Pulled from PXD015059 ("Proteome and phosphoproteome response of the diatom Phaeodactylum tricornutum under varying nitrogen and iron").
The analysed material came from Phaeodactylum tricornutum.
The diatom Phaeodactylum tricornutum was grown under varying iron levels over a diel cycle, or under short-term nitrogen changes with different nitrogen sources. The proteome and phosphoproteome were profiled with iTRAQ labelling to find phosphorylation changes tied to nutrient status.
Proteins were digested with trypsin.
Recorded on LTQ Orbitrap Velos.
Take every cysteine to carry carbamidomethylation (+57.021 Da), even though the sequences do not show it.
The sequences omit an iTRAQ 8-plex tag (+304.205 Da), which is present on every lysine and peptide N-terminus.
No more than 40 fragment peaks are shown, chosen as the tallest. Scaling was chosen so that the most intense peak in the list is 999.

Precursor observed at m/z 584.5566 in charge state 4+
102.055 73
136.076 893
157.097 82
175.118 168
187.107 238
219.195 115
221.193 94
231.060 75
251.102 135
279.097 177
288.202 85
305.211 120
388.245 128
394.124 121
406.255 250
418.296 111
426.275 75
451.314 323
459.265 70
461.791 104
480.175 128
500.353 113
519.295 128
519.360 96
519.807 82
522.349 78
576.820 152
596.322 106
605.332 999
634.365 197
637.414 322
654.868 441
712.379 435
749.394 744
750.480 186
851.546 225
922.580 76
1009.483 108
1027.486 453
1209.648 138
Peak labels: 175.12 (y1); 288.20 (y2); 500.35 (y4); 637.41 (y5); 851.55 (y7); 426.28 (y7²⁺); 922.58 (y8); 461.79 (y8²⁺); 576.82 (y10²⁺); 1209.65 (y11); 605.33 (y11²⁺); 654.87 (y12²⁺); 712.38 (y13²⁺); 406.26 (b1); 634.37 (b3); 749.39 (b4); 1027.49 (b6); 596.32 (y11-H2O²⁺); 1009.48 (b6-H2O); 157.10 (int(VG)); 231.06 (int(DD)); 251.10 (int(DY-CO)); 279.10 (int(DY)); 394.12 (int(DDY)); 136.08 (imm. Y); 305.21 (whole tag)
Possible identities:
1. TLDDYDVGDDATLHLVLR (secure)
Modifications: only the fixed ones; Precursor mass error: -1.6 ppm; Explained intensity: 79%; Protein: Ubiquitin-like protein (sUbi, B7FW51); Protein's organism: Phaeodactylum tricornutum; Order not fixed by the main ion series: L2-D3, T12-L13, L15-V16